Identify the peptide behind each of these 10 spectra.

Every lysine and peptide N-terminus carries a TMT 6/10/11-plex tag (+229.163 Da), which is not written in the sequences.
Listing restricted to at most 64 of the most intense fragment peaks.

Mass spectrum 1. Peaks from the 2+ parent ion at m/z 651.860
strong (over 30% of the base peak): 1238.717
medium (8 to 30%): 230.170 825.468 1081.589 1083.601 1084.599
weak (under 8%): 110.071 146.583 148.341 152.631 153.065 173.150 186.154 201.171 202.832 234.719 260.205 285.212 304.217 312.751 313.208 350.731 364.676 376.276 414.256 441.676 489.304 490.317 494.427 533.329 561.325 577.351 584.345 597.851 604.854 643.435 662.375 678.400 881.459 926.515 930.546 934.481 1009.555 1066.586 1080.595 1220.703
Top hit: M(ox)TFTSNK (90%)
Modified residues: oxidation on M1
Chemical formula: C51[13C]8H97N11[15N]2O17S
Monoisotopic mass: 1301.7055 Da
Matched intensity: 24%
Protein match: palmitoyl-CoA hydrolase (ACOT7, A0A8I3S7U1)
Residues whose order the peaks leave open: none
What each peak is: 230.170 tag ion, 825.468 y5, 926.515 y6, 577.351 y3, 376.276 y1, 678.400 y4, 490.317 y2, 414.256 b2-CH4SO, 561.325 b3-CH4SO, 662.375 b4-CH4SO

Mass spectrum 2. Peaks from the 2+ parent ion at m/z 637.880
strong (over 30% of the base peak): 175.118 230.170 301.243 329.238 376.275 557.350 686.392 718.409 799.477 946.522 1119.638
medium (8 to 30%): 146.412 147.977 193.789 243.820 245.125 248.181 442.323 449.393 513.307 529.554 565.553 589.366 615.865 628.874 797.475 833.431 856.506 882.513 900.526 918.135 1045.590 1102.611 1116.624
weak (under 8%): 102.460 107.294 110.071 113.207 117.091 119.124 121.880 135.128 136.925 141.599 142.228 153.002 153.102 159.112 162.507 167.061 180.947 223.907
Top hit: VLDELTLSR (99%)
Modified residues: only the fixed ones
Chemical formula: C53[13C]4H100N13[15N]O18
Monoisotopic mass: 1273.7445 Da
Matched intensity: 61%
Residues whose order the peaks leave open: L7-S8
What each peak is: 230.170 tag ion, 557.350 b3, 718.409 y6, 175.118 y1, 686.392 b4, 946.522 y8, 799.477 b5, 329.238 b1, 301.243 a1, 882.513 b6-H2O, 589.366 y5, 900.526 b6, 442.323 b2, 628.874 prec-H2O 2+, 833.431 y7, 245.125 y2-NH3

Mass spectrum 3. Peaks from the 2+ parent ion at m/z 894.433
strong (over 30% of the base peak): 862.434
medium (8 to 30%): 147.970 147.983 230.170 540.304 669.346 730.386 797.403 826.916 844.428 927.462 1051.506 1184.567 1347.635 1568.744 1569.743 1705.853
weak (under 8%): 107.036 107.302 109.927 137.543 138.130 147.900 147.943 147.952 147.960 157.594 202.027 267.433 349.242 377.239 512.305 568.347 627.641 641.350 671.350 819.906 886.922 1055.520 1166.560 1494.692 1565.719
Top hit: FYEQM(ox)NGPVAGSSR (90%)
Modified residues: oxidation on M5
Chemical formula: C74[13C]4H119N20[15N]O25S
Monoisotopic mass: 1786.8511 Da
Matched intensity: 58%
Protein match: Elongation factor 1-delta (EEF1D, A0A8P0TG83)
Residues whose order the peaks leave open: G7-R14
What each peak is: 862.434 prec-CH4SO 2+, 230.170 tag ion, 669.346 b3, 1347.635 y13-CH4SO, 797.403 b4, 540.304 b2, 1184.567 y12-CH4SO, 927.462 y10-CH4SO, 1051.506 b7-CH4SO, 730.386 y8, 844.428 y9, 1055.520 y11-CH4SO, 377.239 b1, 349.242 a1, 641.350 a3, 512.305 a2

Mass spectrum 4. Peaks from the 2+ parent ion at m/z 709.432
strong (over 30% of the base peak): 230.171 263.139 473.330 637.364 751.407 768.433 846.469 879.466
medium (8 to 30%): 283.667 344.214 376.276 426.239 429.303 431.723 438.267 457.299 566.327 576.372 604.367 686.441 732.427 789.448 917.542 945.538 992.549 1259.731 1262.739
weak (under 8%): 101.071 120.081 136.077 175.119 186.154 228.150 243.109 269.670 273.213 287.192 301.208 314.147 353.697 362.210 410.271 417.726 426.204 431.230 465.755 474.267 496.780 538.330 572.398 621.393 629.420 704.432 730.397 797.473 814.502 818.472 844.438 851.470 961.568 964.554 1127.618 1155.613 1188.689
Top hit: GGLFQGGVPK (99%)
Modified residues: only the fixed ones
Chemical formula: C60[13C]8H110N14[15N]2O16
Monoisotopic mass: 1416.8495 Da
Matched intensity: 42%
Residues whose order the peaks leave open: none
What each peak is: 473.330 y2, 230.171 tag ion, 846.469 b7, 945.538 b8, 917.542 a8, 457.299 b3, 604.367 b4, 732.427 b5, 686.441 y5, 429.303 a3, 376.276 y1, 789.448 b6, 576.372 a4, 344.214 b2, 961.568 y7, 814.502 y6, 287.192 b1, 704.432 a5, 797.473 y6-NH3, 629.420 y4, 818.472 a7, 243.109 internal QGG, 101.071 immonium Q, 120.081 immonium F, 572.398 y3

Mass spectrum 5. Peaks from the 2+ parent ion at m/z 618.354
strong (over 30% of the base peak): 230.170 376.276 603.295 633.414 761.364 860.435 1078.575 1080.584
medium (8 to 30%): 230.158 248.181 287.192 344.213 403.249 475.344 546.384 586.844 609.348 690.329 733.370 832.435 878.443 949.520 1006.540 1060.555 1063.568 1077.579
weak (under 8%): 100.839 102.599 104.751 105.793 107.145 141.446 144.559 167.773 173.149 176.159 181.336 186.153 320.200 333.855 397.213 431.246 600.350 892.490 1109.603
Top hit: GGSGDSAVK (99%)
Modified residues: only the fixed ones
Chemical formula: C46[13C]8H92N12[15N]2O18
Monoisotopic mass: 1234.6923 Da
Matched intensity: 61%
Protein match: Eukaryotic translation initiation factor 3 subunit H (EIF3H, A0A8C0RCF2)
Residues whose order the peaks leave open: G4-D5
What each peak is: 603.295 b5, 230.170 tag ion, 376.276 y1, 633.414 y4, 761.364 b7, 860.435 b8, 690.329 b6, 609.348 prec-H2O 2+, 475.344 y2, 733.370 a7, 949.520 y8, 344.213 b2, 832.435 a8, 546.384 y3, 287.192 b1, 403.249 a3, 431.246 b3, 892.490 y7

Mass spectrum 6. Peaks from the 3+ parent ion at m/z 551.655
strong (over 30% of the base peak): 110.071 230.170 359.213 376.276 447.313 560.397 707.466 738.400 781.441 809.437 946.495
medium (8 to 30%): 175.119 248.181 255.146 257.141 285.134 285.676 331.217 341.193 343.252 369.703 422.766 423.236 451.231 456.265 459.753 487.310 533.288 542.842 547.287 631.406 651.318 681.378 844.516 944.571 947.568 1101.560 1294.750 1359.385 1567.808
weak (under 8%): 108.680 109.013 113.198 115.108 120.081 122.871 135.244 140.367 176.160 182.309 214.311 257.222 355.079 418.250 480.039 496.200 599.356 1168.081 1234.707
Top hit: EPPQGAHFLAK (99%)
Modified residues: only the fixed ones
Chemical formula: C71[13C]8H123N17[15N]2O19
Monoisotopic mass: 1651.9452 Da
Matched intensity: 73%
Residues whose order the peaks leave open: P3-Q4
What each peak is: 809.437 b6, 560.397 y3, 707.466 y4, 447.313 y2, 230.170 tag ion, 110.071 immonium H, 376.276 y1, 781.441 a6, 359.213 b1, 738.400 b5, 946.495 b7, 456.265 b2, 1294.750 y10, 451.231 internal PPQGA, 331.217 a1, 547.287 b8 2+, 285.134 internal HF, 257.141 internal HF-CO, 422.766 y5 2+, 681.378 b4, 599.356 y9 2+, 120.081 immonium F

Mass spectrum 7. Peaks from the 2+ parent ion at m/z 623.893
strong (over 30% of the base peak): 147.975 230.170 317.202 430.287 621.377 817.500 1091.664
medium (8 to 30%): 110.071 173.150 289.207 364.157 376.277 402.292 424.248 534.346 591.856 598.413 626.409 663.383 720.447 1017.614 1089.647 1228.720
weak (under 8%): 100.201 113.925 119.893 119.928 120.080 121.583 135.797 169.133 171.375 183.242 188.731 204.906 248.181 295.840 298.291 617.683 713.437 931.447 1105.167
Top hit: SLPVSGTK (99%)
Modified residues: only the fixed ones
Chemical formula: C50[13C]8H101N11[15N]2O16
Monoisotopic mass: 1245.7698 Da
Matched intensity: 53%
Protein match: Myocardin related transcription factor A (MRTFA, A0A8C0Q158)
Residues whose order the peaks leave open: G6-T7
What each peak is: 817.500 y6, 317.202 b1, 230.170 tag ion, 430.287 b2, 621.377 y4, 402.292 a2, 376.277 y1, 534.346 y3, 720.447 y5, 626.409 b4, 289.207 a1, 598.413 a4, 713.437 b5

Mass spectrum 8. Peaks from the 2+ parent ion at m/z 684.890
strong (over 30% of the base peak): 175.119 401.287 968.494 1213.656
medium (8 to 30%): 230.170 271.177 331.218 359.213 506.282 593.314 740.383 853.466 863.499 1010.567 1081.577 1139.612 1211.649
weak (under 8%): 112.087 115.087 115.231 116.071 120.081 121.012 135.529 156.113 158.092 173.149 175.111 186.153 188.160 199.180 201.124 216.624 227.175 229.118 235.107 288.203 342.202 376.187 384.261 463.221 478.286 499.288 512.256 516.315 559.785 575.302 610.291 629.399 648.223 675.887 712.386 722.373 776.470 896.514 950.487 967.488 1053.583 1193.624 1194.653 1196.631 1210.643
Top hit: EFSFLDILR (99%)
Modified residues: only the fixed ones
Chemical formula: C62[13C]4H102N13[15N]O17
Monoisotopic mass: 1367.7652 Da
Matched intensity: 80%
Protein match: TBC1 domain family member 15 (TBC1D15, A0A8C0MBQ4)
Residues whose order the peaks leave open: none
What each peak is: 968.494 b6, 401.287 y3, 175.119 y1, 740.383 b4, 359.213 b1, 1010.567 y8, 230.170 tag ion, 593.314 b3, 1081.577 b7, 853.466 b5, 331.218 a1, 506.282 b2, 271.177 y2-NH3, 863.499 y7, 120.081 immonium F, 158.092 y1-NH3, 675.887 prec-H2O 2+, 575.302 b3-H2O, 1194.653 b8, 288.203 y2, 478.286 a2, 712.386 a4, 384.261 y3-NH3, 499.288 y4-NH3, 516.315 y4, 776.470 y6, 1053.583 a7, 229.118 internal LD, 950.487 b6-H2O, 376.187 internal FLD, 199.180 internal IL-CO, 235.107 internal FS, 227.175 internal IL, 463.221 internal SFLD, 629.399 y5, 722.373 b4-H2O, 201.124 internal LD-CO, 342.202 internal LDI, 112.087 immonium R-NH3

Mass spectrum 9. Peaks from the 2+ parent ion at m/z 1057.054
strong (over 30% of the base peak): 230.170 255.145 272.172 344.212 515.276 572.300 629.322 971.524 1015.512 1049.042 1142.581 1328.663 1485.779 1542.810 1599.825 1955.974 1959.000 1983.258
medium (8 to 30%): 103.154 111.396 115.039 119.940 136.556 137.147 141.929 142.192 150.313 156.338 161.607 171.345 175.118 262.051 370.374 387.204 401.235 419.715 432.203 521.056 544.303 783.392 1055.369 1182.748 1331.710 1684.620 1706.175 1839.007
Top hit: NGNGGPGPYVGQAGTATLPR (90%)
Modified residues: only the fixed ones
Chemical formula: C88[13C]4H146N27[15N]O29
Monoisotopic mass: 2112.0915 Da
Matched intensity: 39%
Protein match: Catenin delta 1 (CTNND1, A0A8C0MG83)
Residues whose order the peaks leave open: P6-G7, P8-V10, G11-L18
What each peak is: 629.322 b5, 230.170 tag ion, 272.172 y2, 515.276 b3, 971.524 y10, 344.212 b1, 255.145 y2-NH3, 1142.581 b10, 572.300 b4, 783.392 b7, 175.118 y1, 401.235 b2, 544.303 a4

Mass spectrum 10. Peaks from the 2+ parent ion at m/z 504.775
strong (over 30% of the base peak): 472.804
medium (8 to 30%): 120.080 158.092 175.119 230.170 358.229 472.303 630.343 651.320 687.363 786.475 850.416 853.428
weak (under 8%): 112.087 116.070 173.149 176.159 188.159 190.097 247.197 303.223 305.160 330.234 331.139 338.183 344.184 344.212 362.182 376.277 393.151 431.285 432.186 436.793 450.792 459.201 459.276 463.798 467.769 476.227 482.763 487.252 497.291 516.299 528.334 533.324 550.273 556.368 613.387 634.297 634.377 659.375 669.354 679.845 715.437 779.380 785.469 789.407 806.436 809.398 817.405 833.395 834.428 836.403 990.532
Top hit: QTGNGFR (99%)
Modified residues: only the fixed ones
Chemical formula: C40[13C]4H70N13[15N]O13
Monoisotopic mass: 1007.5351 Da
Matched intensity: 39%
Residues whose order the peaks leave open: none
What each peak is: 230.170 tag ion, 687.363 b5, 175.119 y1, 358.229 b1, 158.092 y1-NH3, 630.343 b4, 651.320 y6, 120.080 immonium F, 806.436 a6, 516.299 b3, 330.234 a1, 459.276 b2, 550.273 y5, 476.227 y4-NH3, 305.160 y2-NH3, 362.182 y3-NH3, 834.428 b6, 669.354 b5-H2O, 817.405 b6-NH3, 112.087 immonium R-NH3, 634.297 y6-NH3, 431.285 a2

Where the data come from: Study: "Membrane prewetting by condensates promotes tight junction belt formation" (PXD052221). The sample comes from Canis lupus familiaris. The proteins had been digested by trypsin. Tandem mass spectra were obtained on Orbitrap Fusion Lumos.